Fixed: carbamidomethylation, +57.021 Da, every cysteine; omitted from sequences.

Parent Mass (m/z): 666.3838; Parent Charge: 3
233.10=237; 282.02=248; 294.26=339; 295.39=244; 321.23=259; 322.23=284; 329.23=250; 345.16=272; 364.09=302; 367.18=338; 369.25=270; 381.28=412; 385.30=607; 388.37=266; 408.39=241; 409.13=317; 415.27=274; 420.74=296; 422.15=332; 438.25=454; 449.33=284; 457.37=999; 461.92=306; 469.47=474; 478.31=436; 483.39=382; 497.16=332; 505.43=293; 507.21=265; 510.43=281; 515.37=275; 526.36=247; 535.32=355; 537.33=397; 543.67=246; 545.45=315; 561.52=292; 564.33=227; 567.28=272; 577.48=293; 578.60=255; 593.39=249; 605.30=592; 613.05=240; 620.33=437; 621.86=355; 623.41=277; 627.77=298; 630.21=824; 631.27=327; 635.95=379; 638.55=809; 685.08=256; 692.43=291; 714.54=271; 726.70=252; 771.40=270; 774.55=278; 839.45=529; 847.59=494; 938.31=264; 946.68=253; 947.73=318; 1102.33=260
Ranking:
1. VLSPETVLVLVNYIYFK (high, 99%)
Modifications: none
Chemical formula: C98H153N19O25
Monoisotopic mass: 1996.1285 Da
Precursor mass error: +0.5 ppm
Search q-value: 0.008
Organism: Ovis aries
Observed mass: 1996.130 Da
Order not shown by the fragments: V1-L8, V9-L10, N12-Y13, F16-K17
Assigned peaks:
y2	294.26
y3	457.37
y6	847.59
y7	946.68
b8	839.45
b8^2	420.74
b13^2	714.54
b14^2	771.40
b5 or b10^2	526.36

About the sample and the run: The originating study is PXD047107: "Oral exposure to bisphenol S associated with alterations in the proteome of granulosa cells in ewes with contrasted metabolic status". Species sampled: Ovis aries. The study examines how chronic oral bisphenol S exposure (0 or 50 µg/kg/day) affects the granulosa cell proteome of ewes on restricted or well-fed diets, in a 2x2 design with 4 pooled biological replicates per group. Proteins were proteolysed with trypsin. Instrument = LTQ Orbitrap Velos. Fragments were measured at unit resolution, so match them within 0.5 m/z.